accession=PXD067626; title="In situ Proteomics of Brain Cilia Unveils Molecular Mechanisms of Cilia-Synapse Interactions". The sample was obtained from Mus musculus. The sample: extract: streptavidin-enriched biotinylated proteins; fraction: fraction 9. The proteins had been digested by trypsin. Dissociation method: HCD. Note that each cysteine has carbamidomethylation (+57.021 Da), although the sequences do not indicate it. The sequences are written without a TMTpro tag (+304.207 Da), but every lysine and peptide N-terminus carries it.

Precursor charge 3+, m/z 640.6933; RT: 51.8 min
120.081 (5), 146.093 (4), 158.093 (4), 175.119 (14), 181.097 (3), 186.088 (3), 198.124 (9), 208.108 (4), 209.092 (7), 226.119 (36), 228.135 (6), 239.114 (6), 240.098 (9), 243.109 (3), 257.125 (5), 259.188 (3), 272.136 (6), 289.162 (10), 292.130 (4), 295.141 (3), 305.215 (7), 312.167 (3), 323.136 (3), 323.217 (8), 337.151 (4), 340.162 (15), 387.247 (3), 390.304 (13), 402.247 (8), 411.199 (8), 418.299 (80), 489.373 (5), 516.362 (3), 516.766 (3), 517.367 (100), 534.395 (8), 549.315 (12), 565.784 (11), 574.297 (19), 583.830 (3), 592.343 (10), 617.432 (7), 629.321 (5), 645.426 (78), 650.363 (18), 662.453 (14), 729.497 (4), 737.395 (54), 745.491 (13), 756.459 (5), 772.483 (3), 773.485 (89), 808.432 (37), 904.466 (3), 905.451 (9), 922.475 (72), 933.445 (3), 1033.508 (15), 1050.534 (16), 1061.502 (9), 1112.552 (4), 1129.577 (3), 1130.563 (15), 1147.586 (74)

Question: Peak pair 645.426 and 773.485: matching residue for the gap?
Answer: The peaks are 128.059 apart, matching glutamine (Q) with residue mass 128.059.

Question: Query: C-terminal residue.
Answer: R (arginine).

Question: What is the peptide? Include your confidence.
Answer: LVQQPQNASTFINR - 99%

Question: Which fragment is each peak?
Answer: 175.119 y1; 289.162 y2; 402.247 y3; 549.315 y4; 650.363 y5; 737.395 y6; 808.432 y7; 922.475 y8; 1050.534 y9; 1147.586 y10; 574.297 y10^2; 418.299 b1; 517.367 b2; 645.426 b3; 773.485 b4; 158.093 y1-NH3; 272.136 y2-NH3; 904.466 y8-H2O; 905.451 y8-NH3; 1033.508 y9-NH3; 516.766 y9-H2O^2; 1129.577 y10-H2O; 1130.563 y10-NH3; 565.784 y10-NH3^2; 629.321 y11-H2O^2; 756.459 b4-NH3; 390.304 a1; 489.373 a2; 617.432 a3; 745.491 a4; 186.088 internal-NA; 198.124 internal-QP-CO; 226.119 internal-QP; 228.135 internal-VQ; 243.109 internal-QN; 257.125 internal-QQ; 340.162 internal-PQN; 411.199 internal-PQNA; 120.081 F immonium; 305.215 tag ion